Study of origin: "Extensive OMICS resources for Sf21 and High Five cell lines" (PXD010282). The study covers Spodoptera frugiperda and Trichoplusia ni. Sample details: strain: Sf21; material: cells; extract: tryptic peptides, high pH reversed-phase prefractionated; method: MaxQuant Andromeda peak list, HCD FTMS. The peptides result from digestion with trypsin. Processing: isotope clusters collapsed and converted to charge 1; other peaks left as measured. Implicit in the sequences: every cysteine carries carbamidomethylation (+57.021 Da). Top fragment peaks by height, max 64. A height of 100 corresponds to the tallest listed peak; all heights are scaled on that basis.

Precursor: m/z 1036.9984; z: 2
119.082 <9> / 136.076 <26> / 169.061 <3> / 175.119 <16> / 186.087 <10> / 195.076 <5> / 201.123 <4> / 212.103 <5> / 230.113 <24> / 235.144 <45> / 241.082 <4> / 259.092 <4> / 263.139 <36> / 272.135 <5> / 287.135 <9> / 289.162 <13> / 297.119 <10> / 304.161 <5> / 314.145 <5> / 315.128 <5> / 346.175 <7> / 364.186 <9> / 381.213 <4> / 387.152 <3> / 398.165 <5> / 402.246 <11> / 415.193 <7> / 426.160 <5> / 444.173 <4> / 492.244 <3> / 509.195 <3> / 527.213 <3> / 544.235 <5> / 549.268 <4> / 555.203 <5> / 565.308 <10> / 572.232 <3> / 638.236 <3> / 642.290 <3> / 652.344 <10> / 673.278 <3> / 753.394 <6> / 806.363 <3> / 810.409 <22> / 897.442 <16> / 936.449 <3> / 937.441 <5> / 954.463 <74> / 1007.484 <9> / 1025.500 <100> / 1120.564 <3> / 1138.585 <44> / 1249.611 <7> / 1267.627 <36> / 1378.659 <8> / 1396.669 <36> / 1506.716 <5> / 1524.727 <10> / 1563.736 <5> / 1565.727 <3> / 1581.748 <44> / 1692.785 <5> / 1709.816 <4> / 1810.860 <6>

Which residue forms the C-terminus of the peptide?
Arginine [R].

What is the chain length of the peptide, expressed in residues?
Length: 19 residues.

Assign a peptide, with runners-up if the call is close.
YVTQGQEEIAGSGTSYLNR (firm, 99%)

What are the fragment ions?
136.076	imm(Y)
175.119	y1
186.087	internal QG
201.123	internal VT
212.103	internal TQ-H2O
230.113	internal TQ
235.144	a2
241.082	internal EE-H2O
259.092	internal EE
263.139	b2
272.135	y2-NH3
287.135	internal TQG
289.162	y2
297.119	internal GQE-H2O
314.145	internal QGQ
315.128	internal GQE
346.175	b3-H2O
364.186	b3
387.152	internal QEE
402.246	y3
415.193	internal TQGQ
444.173	internal GQEE
492.244	b4
549.268	b5
565.308	y4
652.344	y5
753.394	y6
806.363	b7
810.409	y7
897.442	y8
936.449	y9-H2O
937.441	y9-NH3
954.463	y9
1007.484	y10-H2O
1025.500	y10
1120.564	y11-H2O
1138.585	y11
1249.611	y12-H2O
1267.627	y12
1378.659	y13-H2O
1396.669	y13
1506.716	y14-H2O
1524.727	y14
1563.736	y15-H2O
1581.748	y15
1692.785	y16-NH3
1709.816	y16
1810.860	y17

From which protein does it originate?
DNA helicase (LOC118273940, A0A2H1W000, Spodoptera frugiperda), residues 729 to 747; the same sequence is also encoded elsewhere (other genes: 1).

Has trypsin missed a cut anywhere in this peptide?
It has none.

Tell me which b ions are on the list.
b2, b3, b4, b5 and b7.